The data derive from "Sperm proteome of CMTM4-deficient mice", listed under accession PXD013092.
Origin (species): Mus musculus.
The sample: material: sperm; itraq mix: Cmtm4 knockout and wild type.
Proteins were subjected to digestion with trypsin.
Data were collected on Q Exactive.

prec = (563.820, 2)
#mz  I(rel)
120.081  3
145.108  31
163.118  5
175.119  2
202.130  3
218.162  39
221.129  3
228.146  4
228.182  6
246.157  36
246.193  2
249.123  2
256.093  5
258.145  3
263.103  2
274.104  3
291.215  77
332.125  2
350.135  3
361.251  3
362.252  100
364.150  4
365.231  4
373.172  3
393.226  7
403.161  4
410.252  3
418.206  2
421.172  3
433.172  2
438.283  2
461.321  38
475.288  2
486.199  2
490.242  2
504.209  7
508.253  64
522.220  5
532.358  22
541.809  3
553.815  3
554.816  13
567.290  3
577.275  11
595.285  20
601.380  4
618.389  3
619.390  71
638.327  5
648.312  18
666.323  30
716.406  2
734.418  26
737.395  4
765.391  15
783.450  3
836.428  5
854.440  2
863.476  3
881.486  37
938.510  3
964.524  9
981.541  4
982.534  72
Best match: (+144.10)-TFDSAVAK(+144.10) - confident, 99%
Elemental formula: C45[13C]6H83N11[15N]2O15
Calculated mass: 1125.6274 Da
Explained intensity: 81%
Protein's organism: Mus musculus
Observed mass: 1125.625 Da
Residues whose order the peaks leave open: none
Matched peaks: 362.25 -> y2 | 291.22 -> y1 | 619.39 -> y5 | 508.25 -> b3 | 218.16 -> a1 | 461.32 -> y3 | 881.49 -> y7 | 246.16 -> b1 | 145.11 -> intact tag | 666.32 -> b5 | 734.42 -> y6 | 532.36 -> y4 | 595.29 -> b4 | 648.31 -> b5-H2O | 765.39 -> b6 | 554.82 -> p-H2O++ | 577.28 -> b4-H2O | 393.23 -> b2 | 836.43 -> b7 | 638.33 -> a5 | 256.09 -> int(DSA-H2O) | 601.38 -> y5-H2O | 737.40 -> a6 | 365.23 -> a2 | 258.15 -> int(SAV) | 274.10 -> int(DSA) | 350.14 -> int(FDS) | 567.29 -> a4 | 863.48 -> y7-H2O | 120.08 -> imm(F) | 421.17 -> int(FDSA) | 373.17 -> int(DSAV) | 490.24 -> b3-H2O | 716.41 -> y6-H2O | 332.13 -> int(FDS-H2O) | 263.10 -> int(FD)